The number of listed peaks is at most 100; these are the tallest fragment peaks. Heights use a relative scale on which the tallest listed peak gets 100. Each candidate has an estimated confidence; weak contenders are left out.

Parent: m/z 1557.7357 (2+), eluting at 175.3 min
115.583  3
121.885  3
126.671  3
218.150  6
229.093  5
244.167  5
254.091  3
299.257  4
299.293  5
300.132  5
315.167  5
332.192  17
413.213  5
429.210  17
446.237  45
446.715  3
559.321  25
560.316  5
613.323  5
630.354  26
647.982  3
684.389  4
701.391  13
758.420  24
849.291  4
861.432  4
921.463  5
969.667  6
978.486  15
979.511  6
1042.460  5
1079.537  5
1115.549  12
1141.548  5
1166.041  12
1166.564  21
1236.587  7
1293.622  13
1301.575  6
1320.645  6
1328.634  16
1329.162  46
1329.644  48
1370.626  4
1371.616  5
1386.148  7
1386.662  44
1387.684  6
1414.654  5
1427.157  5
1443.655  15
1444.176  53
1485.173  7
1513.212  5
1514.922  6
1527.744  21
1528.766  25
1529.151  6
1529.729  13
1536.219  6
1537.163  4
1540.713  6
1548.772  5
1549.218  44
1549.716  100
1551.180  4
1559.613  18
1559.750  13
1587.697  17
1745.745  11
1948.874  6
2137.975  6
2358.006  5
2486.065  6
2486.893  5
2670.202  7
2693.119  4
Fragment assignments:
| m/z | ion |
|---|---|
| 218.150 | y_2+ +AK |
| 332.192 | y_3+ +N |
| 446.237 | y_4+ +N |
| 559.321 | y_5+ +I |
| 630.354 | y_6+ +A |
| 701.391 | y_7+ +A |
| 758.420 | y_8+ +G |
| 921.463 | y_9+ +Y |
| 978.486 | y_10+ +G |
| 1079.537 | y_11+ +T |
| 1166.564 | y_12+ +S |
| 1587.697 | y_16+ |
| 1328.634 | y_25++ |
| 1386.148 | y_26++ +D |
| 1443.655 | y_27++ +D |
| 1042.460 | b_9+ |
| 1141.548 | b_10+ +V |
| 1301.575 | b_11+ +C[+57.0215] |
| 1414.654 | b_12+ +L |
| 1527.744 | b_13+ +L |
| 1948.874 | b_17+ |
| 315.167 | y_3-NH3+ |
| 429.210 | y_4-NH3+ |
| 613.323 | y_6-NH3+ |
| 1386.662 | a_12+ |
| 1549.218 | parent-NH3++ |
| 413.213 | int AINN |
| 1549.716 | parent-NH3++ isotope |
Possible identities:
* IDDDANLERVC[+57.0215]LLGC[+57.0215]GFSTGYGAAINNAK, 0.99
Mods: carbamidomethylation on C11 and carbamidomethylation on C15
Calculated monoisotopic mass: 3113.4546 Da
Mass error: +0.7 ppm
Cleavages seen: 19 of 28
Species: Homo sapiens
Observed mass: 3113.457 Da

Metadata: Sample species: Homo sapiens. Conditions of this sample: method: Q Exactive, LC-MS/MS. The proteins had been digested by trypsin. Tandem mass spectra were obtained by HCD.